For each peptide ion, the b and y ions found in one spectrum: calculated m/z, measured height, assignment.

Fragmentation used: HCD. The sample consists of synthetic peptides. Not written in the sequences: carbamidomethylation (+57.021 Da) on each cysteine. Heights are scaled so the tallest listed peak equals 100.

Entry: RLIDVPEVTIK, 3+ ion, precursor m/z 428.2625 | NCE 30
147.11 -> 15 y1
260.20 -> 3 y2
270.19 -> 4 b2
343.71 -> 32 y6++
361.24 -> 7 y3
383.28 -> 3 b3
460.31 -> 8 y4
498.30 -> 100 b4
512.30 -> 3 b9++
589.36 -> 11 y5
597.37 -> 20 b5
686.41 -> 28 y6
823.47 -> 1 b7

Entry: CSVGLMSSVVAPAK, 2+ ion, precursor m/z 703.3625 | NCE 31
147.11 -> 10 y1
248.07 -> 46 b2
315.20 -> 84 y3
347.14 -> 22 b3
386.24 -> 48 y4
404.16 -> 16 b4
485.31 -> 15 y5
584.38 -> 5 y6
671.41 -> 12 y7
758.44 -> 43 y8
889.48 -> 72 y9
1002.57 -> 23 y10
1059.59 -> 100 y11
1158.66 -> 30 y12
1245.69 -> 4 y13

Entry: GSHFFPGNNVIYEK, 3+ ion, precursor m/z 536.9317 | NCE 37
145.06 -> 1 b2
147.11 -> 43 y1
276.16 -> 55 y2
276.66 -> 1 y4++
282.12 -> 62 b3
288.63 -> 1 b5++
337.16 -> 6 b6++
365.67 -> 3 b7++
422.69 -> 4 b8++
429.19 -> 78 b4
439.22 -> 100 y3
479.71 -> 6 b9++
517.27 -> 2 y9++
529.25 -> 2 b10++
552.30 -> 96 y4
576.26 -> 86 b5
651.37 -> 17 y5
673.31 -> 3 b6
730.33 -> 12 b7
765.41 -> 9 y6
776.38 -> 1 y13++
844.37 -> 15 b8
879.46 -> 3 y7
936.48 -> 3 y8
958.42 -> 13 b9
1057.48 -> 2 b10

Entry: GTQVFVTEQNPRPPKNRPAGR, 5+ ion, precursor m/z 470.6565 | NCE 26
159.08 -> 5 b2
175.12 -> 1 y1
287.14 -> 6 b3
386.20 -> 6 b4
400.23 -> 1 y4
415.91 -> 11 y11+++
453.93 -> 10 y12+++
496.61 -> 22 y13+++
496.79 -> 1 y9++
533.27 -> 7 b5
539.63 -> 28 y14+++
573.31 -> 100 y15+++
606.33 -> 28 y16+++
632.34 -> 1 b6
655.36 -> 11 y17+++

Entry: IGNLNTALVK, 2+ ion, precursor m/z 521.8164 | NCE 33
147.11 -> 26 y1
171.11 -> 32 b2
246.18 -> 21 y2
285.16 -> 47 b3
359.27 -> 19 y3
379.74 -> 1 y7++
398.24 -> 4 b4
430.30 -> 19 y4
436.76 -> 2 y8++
512.28 -> 1 b5
531.35 -> 25 y5
613.33 -> 2 b6
645.39 -> 61 y6
684.37 -> 7 b7
758.48 -> 28 y7
797.45 -> 1 b8
872.52 -> 29 y8
929.54 -> 100 y9

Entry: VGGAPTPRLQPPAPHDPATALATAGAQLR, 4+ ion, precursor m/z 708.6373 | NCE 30
157.10 -> 11 b2
175.12 -> 9 y1
214.12 -> 34 b3
285.16 -> 19 b4
288.20 -> 3 y2
308.18 -> 2 y6++
358.71 -> 2 y7++
416.26 -> 7 y3
487.30 -> 14 y4
489.28 -> 3 b10++
537.81 -> 3 b11++
544.32 -> 100 y5
615.36 -> 50 y6
621.85 -> 2 b13++
699.38 -> 3 y21+++
716.40 -> 58 y7
738.91 -> 6 b15++
746.90 -> 8 y15++
787.44 -> 42 y8
795.42 -> 6 y16++
796.42 -> 28 b16++
844.95 -> 3 b17++
849.80 -> 8 y25+++
879.47 -> 5 y18++
880.47 -> 8 b18++
886.48 -> 2 b28+++
892.48 -> 3 y27+++
900.53 -> 9 y9
911.49 -> 4 y28+++
927.99 -> 5 y19++
930.99 -> 16 b19++
966.51 -> 55 b20++
971.56 -> 4 y10
977.55 -> 15 b10
1023.05 -> 23 b21++
1058.57 -> 10 b22++
1072.61 -> 4 y11
1074.61 -> 2 b11
1143.65 -> 4 y12
1240.70 -> 14 y13
1242.70 -> 14 b13
1355.73 -> 4 y14
1591.83 -> 5 b16

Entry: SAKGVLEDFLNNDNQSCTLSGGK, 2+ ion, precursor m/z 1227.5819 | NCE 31
147.11 -> 16 y1
204.13 -> 17 y2
261.16 -> 56 y3
287.17 -> 16 b3
344.19 -> 33 b4
348.19 -> 100 y4
443.26 -> 67 b5
461.27 -> 35 y5
556.35 -> 40 b6
562.32 -> 37 y6
685.39 -> 28 b7
722.35 -> 37 y7
800.41 -> 41 b8
809.38 -> 58 y8
937.44 -> 18 y9
947.48 -> 25 b9
1051.48 -> 51 y10
1060.57 -> 26 b10
1148.55 -> 18 y21++
1166.51 -> 19 y11
1174.61 -> 16 b11
1280.55 -> 30 y12
1394.60 -> 59 y13
1403.68 -> 14 b13
1507.68 -> 21 y14
1654.75 -> 24 y15
1769.78 -> 16 y16
1898.82 -> 13 y17

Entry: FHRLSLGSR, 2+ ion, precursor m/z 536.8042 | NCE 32
175.12 -> 100 y1
285.13 -> 45 b2
394.74 -> 22 y7++
406.23 -> 10 b7++
441.24 -> 23 b3
463.27 -> 20 y8++
519.29 -> 63 y5
632.37 -> 54 y6
754.44 -> 10 b6
811.46 -> 10 b7
898.49 -> 19 b8

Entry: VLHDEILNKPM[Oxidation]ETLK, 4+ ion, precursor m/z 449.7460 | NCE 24
147.11 -> 5 y1
213.16 -> 1 b2
233.13 -> 2 b4++
260.20 -> 1 y2
297.65 -> 6 b5++
326.18 -> 1 y8+++
350.22 -> 3 b3
354.19 -> 2 b6++
361.24 -> 2 y3
363.87 -> 9 y9+++
367.69 -> 3 y6++
401.57 -> 1 y10+++
410.73 -> 1 b7++
431.74 -> 10 y7++
465.25 -> 5 b4
488.76 -> 63 y8++
512.93 -> 1 b13+++
528.61 -> 20 y13+++
545.30 -> 100 y9++
566.30 -> 77 y14+++
594.29 -> 48 b5
601.84 -> 9 y10++
637.32 -> 1 y5
653.84 -> 1 b11++
666.37 -> 2 y11++
707.37 -> 27 b6
718.37 -> 1 b12++
723.88 -> 9 y12++
734.38 -> 27 y6
768.89 -> 1 b13++
792.41 -> 1 y13++
820.46 -> 1 b7
862.47 -> 3 y7
934.50 -> 1 b8
976.51 -> 1 y8
1089.60 -> 1 y9

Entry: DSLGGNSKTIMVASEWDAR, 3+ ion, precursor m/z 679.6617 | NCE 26
175.12 -> 13 y1
203.07 -> 6 b2
246.16 -> 25 y2
316.15 -> 3 b3
361.18 -> 12 y3
373.17 -> 4 b4
382.17 -> 4 y6++
417.69 -> 4 y7++
467.22 -> 5 y8++
487.25 -> 6 b10++
547.26 -> 45 y4
552.77 -> 31 b11++
602.31 -> 10 b12++
637.82 -> 4 b13++
676.30 -> 30 y5
681.34 -> 5 b14++
763.34 -> 100 y6
804.40 -> 5 y14++
832.91 -> 12 y15++
834.37 -> 94 y7
860.41 -> 24 b9
861.42 -> 54 y16++
917.96 -> 13 y17++
933.44 -> 46 y8
973.49 -> 34 b10
1064.48 -> 22 y9
1104.54 -> 35 b11
1203.60 -> 5 b12

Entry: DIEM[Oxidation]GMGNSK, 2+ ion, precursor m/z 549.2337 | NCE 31
147.11 -> 6 y1
229.12 -> 66 b2
234.14 -> 12 y2
348.19 -> 6 y3
358.16 -> 35 b3
370.66 -> 6 y7++
405.21 -> 35 y4
435.18 -> 8 y8++
491.72 -> 3 y9++
505.20 -> 3 b4
536.25 -> 6 y5
562.22 -> 1 b5
593.27 -> 49 y6
740.31 -> 71 y7
869.35 -> 100 y8

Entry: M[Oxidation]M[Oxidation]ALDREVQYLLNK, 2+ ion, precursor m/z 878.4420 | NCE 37
147.11 -> 37 y1
261.16 -> 100 y2
295.08 -> 17 b2
374.24 -> 40 y3
487.32 -> 13 y4
489.72 -> 7 b8++
553.75 -> 73 b9++
635.28 -> 18 b10++
650.39 -> 8 y5
879.37 -> 5 b7
1106.50 -> 27 b9
1269.56 -> 8 b10